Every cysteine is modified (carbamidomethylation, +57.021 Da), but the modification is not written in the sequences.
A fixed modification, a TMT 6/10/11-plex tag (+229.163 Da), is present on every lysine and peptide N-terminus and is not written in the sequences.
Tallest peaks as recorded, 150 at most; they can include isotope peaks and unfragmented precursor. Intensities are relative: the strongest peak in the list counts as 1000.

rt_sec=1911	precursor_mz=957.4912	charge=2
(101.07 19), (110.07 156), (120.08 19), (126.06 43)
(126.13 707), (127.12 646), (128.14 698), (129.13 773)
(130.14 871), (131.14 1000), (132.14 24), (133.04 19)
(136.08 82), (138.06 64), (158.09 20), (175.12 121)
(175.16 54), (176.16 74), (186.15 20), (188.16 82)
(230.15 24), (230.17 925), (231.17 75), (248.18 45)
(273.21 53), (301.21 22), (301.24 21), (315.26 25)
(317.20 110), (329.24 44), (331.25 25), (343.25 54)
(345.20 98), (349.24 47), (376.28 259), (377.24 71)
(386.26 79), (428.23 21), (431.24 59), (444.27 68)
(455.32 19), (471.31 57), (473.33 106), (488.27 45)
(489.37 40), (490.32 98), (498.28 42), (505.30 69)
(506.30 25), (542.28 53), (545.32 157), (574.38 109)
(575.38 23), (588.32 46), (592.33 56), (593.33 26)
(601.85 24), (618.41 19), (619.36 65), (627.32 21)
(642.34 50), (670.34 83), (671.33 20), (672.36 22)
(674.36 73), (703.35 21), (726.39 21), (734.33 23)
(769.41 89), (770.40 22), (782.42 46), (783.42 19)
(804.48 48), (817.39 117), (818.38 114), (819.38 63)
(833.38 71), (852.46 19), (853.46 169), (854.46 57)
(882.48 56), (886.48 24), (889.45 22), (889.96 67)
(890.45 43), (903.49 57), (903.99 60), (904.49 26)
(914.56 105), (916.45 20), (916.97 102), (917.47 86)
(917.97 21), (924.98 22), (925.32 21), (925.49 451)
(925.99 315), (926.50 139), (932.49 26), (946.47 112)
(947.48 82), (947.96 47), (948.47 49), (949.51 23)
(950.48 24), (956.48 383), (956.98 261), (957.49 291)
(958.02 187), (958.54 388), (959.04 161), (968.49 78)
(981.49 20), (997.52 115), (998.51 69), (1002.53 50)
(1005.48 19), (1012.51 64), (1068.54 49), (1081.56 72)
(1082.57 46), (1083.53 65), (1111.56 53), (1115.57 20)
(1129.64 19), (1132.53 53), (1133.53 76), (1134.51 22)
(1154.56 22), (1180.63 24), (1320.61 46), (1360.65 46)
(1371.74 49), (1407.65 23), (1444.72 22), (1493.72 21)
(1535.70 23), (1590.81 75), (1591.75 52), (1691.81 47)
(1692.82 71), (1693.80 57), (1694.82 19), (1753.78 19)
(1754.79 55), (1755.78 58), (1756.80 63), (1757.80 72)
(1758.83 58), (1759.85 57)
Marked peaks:
- y1+, 376.28
- y2+, 490.32
- y3+, 619.36
- y4+, 782.42
- y5+, 853.46
- y6+, 968.49
- y7+, 1081.56
- y8+, 1180.63
- b1+, 345.20
- b4+, 734.33
- b5+, 833.38
- b6+, 946.47
- b8+, 1132.53
- y6-H2O+, 950.48
- y10-NH3++, 703.35
- b2-CH4SO+, 428.23
- b3-CH4SO+, 542.28
- b5-CH4SO+, 769.41
- b10-CH4SO+, 1360.65
- b10-NH3+, 1407.65
- a1+, 317.20
- prec-CH4SO++, 925.49
- prec++, 957.49
- Q immonium, 101.07
- Y immonium, 136.08
- cleaved tag, 230.17
- tag reporter, 126.13
- tag reporter, 127.12
- tag reporter, 128.14
- tag reporter, 129.13
- tag reporter, 130.14
- tag reporter, 131.14
- tag reporter iso1, 132.14
- cleaved tag iso1, 231.17
- y4+ iso1, 783.42
- y5+ iso1, 854.46
- prec-CH4SO++ iso1, 925.99
- prec-CH4SO++ iso2, 926.50
- b6+ iso1, 947.48
- y7+ iso1, 1082.57
Proposed sequence: DM(+15.99)NQVLDAYENK
How sure: 99%
Chemical formula: C76[13C]8H134N18[15N]2O28S
Monoisotopic mass: 1912.9606 Da
Precursor error: +3.8 ppm
Matched intensity: 57%
Cleavages seen: 9 of 11
Protein: Tryptophan--tRNA ligase, cytoplasmic (WARS1, P23381)
Protein's organism: Homo sapiens
Order not shown by the fragments: M2-Q4

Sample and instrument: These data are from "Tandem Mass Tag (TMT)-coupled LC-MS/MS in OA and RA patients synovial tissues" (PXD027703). The sample is from Homo sapiens. Quantitative proteomics comparing synovial tissue from rheumatoid arthritis and osteoarthritis patients undergoing joint replacement. Patient samples were pooled into three groups per disease, TMT-labelled, combined into one multiplex and fractionated by high pH reversed phase; each run is one fraction of the mixed sample. Conditions of this sample: run type: fraction series; material: synovial tissue; mixed groups: rheumatoid arthritis pools and osteoarthritis pools; extract: high pH reversed-phase peptide fraction. Enzyme: trypsin. Instrument: Q Exactive, HCD.